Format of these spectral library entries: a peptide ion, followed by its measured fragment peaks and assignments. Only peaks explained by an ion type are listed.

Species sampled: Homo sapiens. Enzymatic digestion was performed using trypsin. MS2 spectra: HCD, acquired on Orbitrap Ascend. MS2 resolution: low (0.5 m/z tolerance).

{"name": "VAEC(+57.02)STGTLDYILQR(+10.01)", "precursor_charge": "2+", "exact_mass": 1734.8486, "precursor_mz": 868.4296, "mz": [143.13, 171.08, 299.99, 313.17, 408.17, 426.21, 586.40, 817.52, 930.48, 1031.65, 1088.58, 1189.61, 1276.64, 1436.68], "intensity": [40, 38, 32, 32, 37, 25, 25, 48, 49, 40, 100, 77, 70, 38], "label": ["a2", "b2", "b3", "y2", "y3-H2O", "y3", "y10-H2O²⁺", "y6", "y7", "y8", "y9", "y10", "y11", "y12"]}
Probability correct: 99%

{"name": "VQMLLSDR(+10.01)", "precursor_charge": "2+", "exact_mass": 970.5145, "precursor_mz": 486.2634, "mz": [185.07, 200.08, 211.12, 228.09, 300.24, 331.14, 359.12, 369.22, 387.16, 427.66, 482.24, 500.31, 595.34, 613.36, 726.42, 744.49, 745.44, 855.47, 872.54], "intensity": [12, 2, 10, 23, 2, 2, 6, 5, 11, 15, 3, 21, 2, 28, 4, 100, 4, 16, 7], "label": ["y1", "a2", "b2-NH3", "b2", "y2", "a3", "b3", "y3-H2O", "y3", "y7-H2O²⁺", "y4-H2O", "y4", "y5-H2O", "y5", "y6-H2O", "y6", "y6 13C", "y7-NH3", "y7"]}
Probability correct: 99%

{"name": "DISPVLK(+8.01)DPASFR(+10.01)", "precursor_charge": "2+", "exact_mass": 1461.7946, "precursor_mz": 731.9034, "mz": [185.12, 201.07, 229.07, 316.12, 385.16, 395.23, 413.20, 512.27, 525.87, 569.29, 574.29, 587.34, 588.33, 617.86, 702.41, 723.11, 838.57, 876.56, 951.56, 1050.67, 1147.64, 1234.76], "intensity": [8, 28, 9, 5, 3, 4, 6, 5, 5, 6, 56, 100, 6, 37, 22, 10, 26, 19, 31, 9, 27, 11], "label": ["y1", "a2", "b2", "b3", "a4", "b4-H2O", "b4", "b5", "y9²⁺", "y5-H2O", "y10²⁺", "y5", "y5 13C", "y11²⁺", "y6", "precursor-H2O²⁺", "y7", "b8", "y8", "y9", "y10", "y11"]}
Probability correct: 99%

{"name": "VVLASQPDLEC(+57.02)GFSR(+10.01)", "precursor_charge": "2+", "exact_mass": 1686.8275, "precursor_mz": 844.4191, "mz": [171.12, 185.10, 199.15, 272.13, 312.16, 355.20, 383.22, 452.22, 458.22, 470.19, 476.31, 545.69, 598.32, 636.24, 765.34, 835.55, 878.44, 993.46, 1072.59, 1090.51, 1184.68, 1201.56, 1218.53, 1305.61, 1376.67, 1489.69], "intensity": [15, 14, 22, 4, 17, 4, 8, 8, 5, 7, 4, 8, 4, 10, 10, 4, 22, 4, 4, 100, 9, 5, 9, 34, 17, 9], "label": ["a2", "y1", "b2", "y2", "b3", "a4", "b4", "b5-H2O", "y4-H2O", "b5", "y4", "y9²⁺", "b6", "y5", "y6", "precursor-H2O²⁺", "y7", "y8", "y9-H2O", "y9", "a11", "y10-NH3", "y10", "y11", "y12", "y13"]}
Probability correct: 99%